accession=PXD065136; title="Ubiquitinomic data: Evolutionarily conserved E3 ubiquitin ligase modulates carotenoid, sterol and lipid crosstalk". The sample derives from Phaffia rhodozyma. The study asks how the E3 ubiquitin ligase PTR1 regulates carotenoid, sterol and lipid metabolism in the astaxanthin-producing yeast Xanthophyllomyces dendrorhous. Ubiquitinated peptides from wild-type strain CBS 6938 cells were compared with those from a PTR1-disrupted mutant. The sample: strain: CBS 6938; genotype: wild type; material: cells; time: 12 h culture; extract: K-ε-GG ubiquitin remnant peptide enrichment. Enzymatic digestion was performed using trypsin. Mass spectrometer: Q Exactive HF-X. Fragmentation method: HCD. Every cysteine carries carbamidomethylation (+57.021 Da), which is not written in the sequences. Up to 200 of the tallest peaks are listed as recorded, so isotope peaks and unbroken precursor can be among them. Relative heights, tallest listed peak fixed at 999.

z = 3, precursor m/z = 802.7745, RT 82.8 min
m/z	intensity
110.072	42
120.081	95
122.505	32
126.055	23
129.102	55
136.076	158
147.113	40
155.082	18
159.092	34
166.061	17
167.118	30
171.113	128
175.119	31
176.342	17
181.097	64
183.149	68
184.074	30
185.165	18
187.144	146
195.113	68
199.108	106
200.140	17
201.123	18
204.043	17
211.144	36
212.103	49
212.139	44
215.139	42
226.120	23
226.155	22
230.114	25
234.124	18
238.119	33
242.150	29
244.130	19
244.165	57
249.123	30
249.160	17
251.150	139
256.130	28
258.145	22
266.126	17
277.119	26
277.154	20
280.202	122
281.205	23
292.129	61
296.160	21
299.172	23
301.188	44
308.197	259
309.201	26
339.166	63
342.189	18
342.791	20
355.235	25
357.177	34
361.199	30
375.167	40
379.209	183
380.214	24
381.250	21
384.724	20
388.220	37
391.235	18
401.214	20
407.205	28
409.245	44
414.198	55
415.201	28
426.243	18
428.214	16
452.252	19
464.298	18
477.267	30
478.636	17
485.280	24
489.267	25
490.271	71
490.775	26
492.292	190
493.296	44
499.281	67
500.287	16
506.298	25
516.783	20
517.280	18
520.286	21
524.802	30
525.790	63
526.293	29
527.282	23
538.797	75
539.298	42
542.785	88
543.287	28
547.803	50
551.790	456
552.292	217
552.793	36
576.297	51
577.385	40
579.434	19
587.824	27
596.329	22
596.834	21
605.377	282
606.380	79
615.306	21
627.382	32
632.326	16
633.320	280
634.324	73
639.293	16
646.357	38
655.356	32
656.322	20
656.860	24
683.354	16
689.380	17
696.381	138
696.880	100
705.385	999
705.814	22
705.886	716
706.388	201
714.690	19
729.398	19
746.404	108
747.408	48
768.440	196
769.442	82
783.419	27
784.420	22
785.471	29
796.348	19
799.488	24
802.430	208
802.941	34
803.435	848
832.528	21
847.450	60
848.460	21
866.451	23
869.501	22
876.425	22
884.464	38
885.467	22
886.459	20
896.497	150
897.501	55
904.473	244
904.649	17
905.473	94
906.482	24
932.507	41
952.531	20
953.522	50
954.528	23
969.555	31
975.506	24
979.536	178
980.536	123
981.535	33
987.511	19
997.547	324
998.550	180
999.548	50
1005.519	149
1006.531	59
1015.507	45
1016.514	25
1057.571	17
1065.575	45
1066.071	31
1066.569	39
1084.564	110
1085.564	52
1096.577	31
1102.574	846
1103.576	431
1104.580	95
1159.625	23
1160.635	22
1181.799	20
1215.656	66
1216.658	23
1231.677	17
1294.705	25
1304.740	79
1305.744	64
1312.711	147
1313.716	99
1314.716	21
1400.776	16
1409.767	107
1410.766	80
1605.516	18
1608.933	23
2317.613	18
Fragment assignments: y1 147.11; y2 244.17; y3 301.19; y4 388.22; y5 489.27; y6 576.30; y7 633.32; y8 746.40; y9 847.45; y10 904.47; y11 1005.52; y12 1102.57; y12++ 551.79; y13 1215.66; y14 1312.71; y14++ 656.86; y15 1409.77; y15++ 705.39; b2 251.15; b3 379.21; b4 492.29; b5 605.38; b6 768.44; b6++ 384.72; b7 896.50; b8 997.55; b8++ 499.28; b9++ 547.80; b10++ 596.33; b11 1304.74; y1-H2O 129.10; y2-H2O 226.16; y7-H2O 615.31; y10-H2O 886.46; y11-H2O 987.51; y12-H2O 1084.56; y12-H2O++ 542.79; y14-H2O 1294.71; y15-H2O++ 696.38; b3-H2O 361.20; b8-H2O 979.54; b8-H2O++ 490.27; b9-H2O++ 538.80; a4 464.30; a5 577.39; a8 969.56; int GP 155.08; int PP-CO 167.12; int LG 171.11; int TP-H2O 181.10; int PL-CO 183.15; int TL-CO 187.14; int PP 195.11; int TP 199.11; int PL 211.14; int QT-H2O 212.10; int TL 215.14; int QT 230.11; int PTG-H2O 238.12; int QL 242.15; int LY-CO 249.16; int PTG 256.13; int LGS 258.15; int HQ 266.13; int LY 277.15; int YQ 292.13; int TPP 296.16; int PPL 308.20; int QLL 355.24; int PTGT 357.18; int TPPL 409.25; int PPLPT 506.30; int PTGTLG 527.28; imm(H) 110.07; imm(Y) 136.08; int PPL M+1 309.20; b3 M+1 380.21; b8-H2O++ M+1 490.78; b4 M+1 493.30; b9-H2O++ M+1 539.30; y12-H2O++ M+1 543.29; y12++ M+1 552.29; y12++ M+2 552.79; b10++ M+1 596.83; b5 M+1 606.38; y7 M+1 634.32; y15-H2O++ M+1 696.88; y15++ M+1 705.89; y15++ M+2 706.39; y8 M+1 747.41; b6 M+1 769.44; y9 M+1 848.46; b7 M+1 897.50; y10 M+1 905.47; y10 M+2 906.48; b8-H2O M+1 980.54; b8-H2O M+2 981.54; b8 M+1 998.55; b8 M+2 999.55; y11 M+1 1006.53; y12-H2O M+1 1085.56; y12 M+1 1103.58; y12 M+2 1104.58; y13 M+1 1216.66; b11 M+1 1305.74; y14 M+1 1313.72; y14 M+2 1314.72; y15 M+1 1410.77
Sequence: LHQLLYQTPPLPTGTLGSTSGPK, very high
Modifications: none
Error: +2.6 ppm
Backbone bonds with an ion: 21 of 22
Protein match: Uncharacterized MYND Zn-finger protein (A0A0F7STG7)
Protein positions: 257-279
Species: Phaffia rhodozyma
Precursor neutral mass: 2405.302 Da
Residues whose order the peaks leave open: L1-H2